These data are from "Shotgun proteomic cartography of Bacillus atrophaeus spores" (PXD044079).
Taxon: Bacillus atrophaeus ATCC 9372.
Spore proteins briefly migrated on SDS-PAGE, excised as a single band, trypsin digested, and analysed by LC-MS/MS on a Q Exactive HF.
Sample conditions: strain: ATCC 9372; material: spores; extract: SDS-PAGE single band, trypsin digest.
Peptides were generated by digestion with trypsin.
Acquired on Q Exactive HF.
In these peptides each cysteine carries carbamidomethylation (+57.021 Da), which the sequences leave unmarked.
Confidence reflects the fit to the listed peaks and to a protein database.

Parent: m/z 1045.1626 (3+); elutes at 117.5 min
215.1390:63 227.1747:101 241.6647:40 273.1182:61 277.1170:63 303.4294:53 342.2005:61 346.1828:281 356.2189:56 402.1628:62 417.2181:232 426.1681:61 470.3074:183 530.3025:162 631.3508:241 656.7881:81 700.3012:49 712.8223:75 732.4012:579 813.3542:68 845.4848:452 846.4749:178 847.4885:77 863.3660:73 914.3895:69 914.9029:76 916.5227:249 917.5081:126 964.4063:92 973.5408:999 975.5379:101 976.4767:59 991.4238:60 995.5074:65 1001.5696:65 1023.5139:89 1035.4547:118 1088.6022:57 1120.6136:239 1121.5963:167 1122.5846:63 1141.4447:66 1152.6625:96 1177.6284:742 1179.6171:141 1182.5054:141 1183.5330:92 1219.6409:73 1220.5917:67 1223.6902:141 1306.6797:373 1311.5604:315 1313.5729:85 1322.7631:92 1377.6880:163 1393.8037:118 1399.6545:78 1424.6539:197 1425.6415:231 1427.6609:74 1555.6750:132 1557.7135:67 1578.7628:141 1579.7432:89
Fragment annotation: 346.18 = y(4), 417.22 = y(5) +A, 530.30 = y(6) +L, 631.35 = y(7) +T, 732.40 = y(8) +T, 845.48 = y(9) +I, 916.52 = y(10) +A, 973.54 = y(11) +G, 1120.61 = y(12) +F, 1177.63 = y(13) +G, 1306.68 = y(14) +E, 1377.69 = y(15) +A, 1578.76 = y(17) +SN, 976.48 = y(20)^2 +EIM, 863.37 = b(7), 964.41 = b(8) +T, 1035.45 = b(9) +A, 1182.51 = b(10) +F, 1311.56 = b(11) +E, 1424.65 = b(12) +I, 712.82 = b(12)^2, 1555.68 = b(13) +M, 914.39 = b(16)^2 +SNA, 813.35 = b(14)-NH3^2, 215.14 = int(IT), 273.12 = int(SNA), 277.12 = int(FE), 402.16 = int(SNAE)
Plausible peptides: {"GLDYYNHTAFEIMSNAEGFGAITTLAGGGR": 0.99}
Mods: none; Elemental formula: C138H205N37O45S; Source protein: Histidine--tRNA ligase (hisS, A0ABM5LZI4); Organism: Bacillus atrophaeus; Neutral mass: 3132.466 Da; Order taken from the database: G1-H7, S14-N15, G27-R30